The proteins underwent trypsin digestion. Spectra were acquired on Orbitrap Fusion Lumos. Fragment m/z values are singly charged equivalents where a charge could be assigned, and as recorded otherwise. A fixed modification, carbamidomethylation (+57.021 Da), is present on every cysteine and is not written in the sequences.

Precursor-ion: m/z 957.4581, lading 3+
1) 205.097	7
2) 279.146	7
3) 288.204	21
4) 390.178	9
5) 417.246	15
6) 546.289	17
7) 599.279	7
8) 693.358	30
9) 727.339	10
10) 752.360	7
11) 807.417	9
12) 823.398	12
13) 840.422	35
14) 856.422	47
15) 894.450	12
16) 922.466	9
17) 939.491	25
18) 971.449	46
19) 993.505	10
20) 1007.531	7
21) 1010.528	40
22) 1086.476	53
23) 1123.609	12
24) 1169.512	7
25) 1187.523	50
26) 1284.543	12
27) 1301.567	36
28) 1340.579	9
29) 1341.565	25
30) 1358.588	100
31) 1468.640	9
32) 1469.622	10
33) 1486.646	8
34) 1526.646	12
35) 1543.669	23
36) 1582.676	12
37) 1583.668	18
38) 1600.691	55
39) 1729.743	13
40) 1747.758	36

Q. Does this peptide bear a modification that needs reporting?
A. Nope.

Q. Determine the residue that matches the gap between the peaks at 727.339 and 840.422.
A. Taking the difference yields 113.083, in agreement with leucine or isoleucine (L/I), residue mass 113.084.

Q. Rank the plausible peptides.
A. AVGEGNAQLVAIFGGQGNTDDYFEELR [99%]

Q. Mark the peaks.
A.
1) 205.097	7 int. FG
2) 279.146	7 n/a
3) 288.204	21 y2
4) 390.178	9 int. FGGQ
5) 417.246	15 y3
6) 546.289	17 y4
7) 599.279	7 b7
8) 693.358	30 y5
9) 727.339	10 b8
10) 752.360	7 n/a
11) 807.417	9 n/a
12) 823.398	12 b9-NH3
13) 840.422	35 b9
14) 856.422	47 y6
15) 894.450	12 n/a
16) 922.466	9 b10-NH3
17) 939.491	25 b10
18) 971.449	46 y7
19) 993.505	10 b11-NH3
20) 1007.531	7 n/a
21) 1010.528	40 b11
22) 1086.476	53 y8
23) 1123.609	12 b12
24) 1169.512	7 y9-H2O
25) 1187.523	50 y9
26) 1284.543	12 y10-NH3
27) 1301.567	36 y10
28) 1340.579	9 y11-H2O
29) 1341.565	25 y11-NH3
30) 1358.588	100 y11
31) 1468.640	9 y12-H2O
32) 1469.622	10 y12-NH3
33) 1486.646	8 y12
34) 1526.646	12 y13-NH3
35) 1543.669	23 y13
36) 1582.676	12 y14-H2O
37) 1583.668	18 y14-NH3
38) 1600.691	55 y14
39) 1729.743	13 y15-H2O
40) 1747.758	36 y15

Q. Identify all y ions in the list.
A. y2, y3, y4, y5, y6, y7, y8, y9, y10, y11, y12, y13, y14 and y15.

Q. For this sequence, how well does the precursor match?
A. m/z calculated: 957.4579. Resulting error: +0.2 ppm.

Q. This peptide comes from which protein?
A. Fatty acid synthase subunit beta (FAS1, P07149), residues 148 to 174.